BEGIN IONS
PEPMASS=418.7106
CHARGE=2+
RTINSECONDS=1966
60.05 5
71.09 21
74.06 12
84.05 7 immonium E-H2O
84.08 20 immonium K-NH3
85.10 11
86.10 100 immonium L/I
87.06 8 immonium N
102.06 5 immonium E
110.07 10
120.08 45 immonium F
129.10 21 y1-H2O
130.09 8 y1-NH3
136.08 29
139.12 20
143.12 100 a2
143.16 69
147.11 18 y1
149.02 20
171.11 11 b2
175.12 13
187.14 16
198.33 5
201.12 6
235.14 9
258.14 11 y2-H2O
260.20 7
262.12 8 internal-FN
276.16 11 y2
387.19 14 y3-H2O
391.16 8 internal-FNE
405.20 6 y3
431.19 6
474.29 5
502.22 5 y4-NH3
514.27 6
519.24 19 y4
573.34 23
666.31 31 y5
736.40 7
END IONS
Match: GLFNEEK
Est. probability: 99%
Other contenders: nothing close
Modifications: none | Formula: C37H57N9O13 | Calculated monoisotopic mass: 835.4076 Da | Error: -1.1 ppm | Share of listed intensity explained: 60% | Bond coverage: 5 of 6 | From protein: Glucosidase 2 subunit beta (A0A3Q0KLU8) | Organism: Schistosoma mansoni | Stretches of unproven order: G1-L2

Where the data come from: The sample analysed here came from Schistosoma mansoni. Experimental condition: material: esophageal fragment; time: adult, 45 days after mouse infection. Cleaved with trypsin.